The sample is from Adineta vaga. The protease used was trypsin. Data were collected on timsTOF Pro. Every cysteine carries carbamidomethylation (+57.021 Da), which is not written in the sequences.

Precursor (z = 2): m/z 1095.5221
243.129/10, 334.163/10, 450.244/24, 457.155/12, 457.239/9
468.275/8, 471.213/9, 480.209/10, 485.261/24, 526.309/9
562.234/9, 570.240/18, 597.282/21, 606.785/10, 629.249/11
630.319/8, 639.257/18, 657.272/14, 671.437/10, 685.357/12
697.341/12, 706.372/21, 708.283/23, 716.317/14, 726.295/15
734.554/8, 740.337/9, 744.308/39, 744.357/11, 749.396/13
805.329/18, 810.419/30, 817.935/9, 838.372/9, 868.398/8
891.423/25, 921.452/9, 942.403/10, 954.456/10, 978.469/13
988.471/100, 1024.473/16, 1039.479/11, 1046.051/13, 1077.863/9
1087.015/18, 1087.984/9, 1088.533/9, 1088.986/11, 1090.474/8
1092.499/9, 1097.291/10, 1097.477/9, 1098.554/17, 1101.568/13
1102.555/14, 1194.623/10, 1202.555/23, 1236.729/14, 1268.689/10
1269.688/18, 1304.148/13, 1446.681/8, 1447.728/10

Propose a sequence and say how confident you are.
1) LPDEDSSPTFLPFFCYVR 0.98

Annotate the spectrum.
int(PDED)	457.155
b5	570.240
y4	597.282
b6-H2O	639.257
b6	657.272
b7-H2O	726.295
b7	744.308
y5	744.357
y6	891.423
b9	942.403
y7	988.471
parent-NH3²⁺	1087.015
y8	1101.568
b11	1202.555
b13	1446.681